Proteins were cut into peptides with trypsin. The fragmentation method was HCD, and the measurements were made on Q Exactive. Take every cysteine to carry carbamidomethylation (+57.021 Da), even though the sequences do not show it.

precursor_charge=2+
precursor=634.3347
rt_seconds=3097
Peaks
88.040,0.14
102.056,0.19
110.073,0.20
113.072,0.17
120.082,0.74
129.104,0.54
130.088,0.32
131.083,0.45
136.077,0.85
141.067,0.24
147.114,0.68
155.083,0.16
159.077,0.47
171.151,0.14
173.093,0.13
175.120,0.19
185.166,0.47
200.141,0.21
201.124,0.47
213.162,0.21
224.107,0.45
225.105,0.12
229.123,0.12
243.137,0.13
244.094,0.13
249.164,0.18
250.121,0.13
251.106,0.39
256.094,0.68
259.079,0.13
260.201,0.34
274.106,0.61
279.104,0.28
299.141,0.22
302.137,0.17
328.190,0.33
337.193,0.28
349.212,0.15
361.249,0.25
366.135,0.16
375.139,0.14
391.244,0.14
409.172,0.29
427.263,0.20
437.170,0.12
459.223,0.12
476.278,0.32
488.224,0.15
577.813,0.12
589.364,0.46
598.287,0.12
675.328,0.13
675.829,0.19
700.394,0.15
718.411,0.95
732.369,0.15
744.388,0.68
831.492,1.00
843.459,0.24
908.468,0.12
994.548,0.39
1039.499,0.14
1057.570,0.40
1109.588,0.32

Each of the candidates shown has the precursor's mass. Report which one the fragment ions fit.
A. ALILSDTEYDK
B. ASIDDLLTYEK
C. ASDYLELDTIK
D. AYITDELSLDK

Pick C, ASDYLELDTIK.

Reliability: very high
Labelled peaks:
  147.114 y(1)
  260.201 y(2)
  361.249 y(3)
  476.278 y(4)
  589.364 y(5)
  718.411 y(6)
  831.492 y(7)
  994.548 y(8)
  1109.588 y(9)
  159.077 b(2)
  274.106 b(3)
  437.170 b(4)
  129.104 y(1)-H2O
  130.088 y(1)-NH3
  700.394 y(6)-H2O
  141.067 b(2)-H2O
  256.094 b(3)-H2O
  131.083 a(2)
  201.124 LD-CO internal
  229.123 LD internal
  243.137 LE internal
  366.135 SDY internal
  88.040 imm D
  102.056 imm E
  136.077 imm Y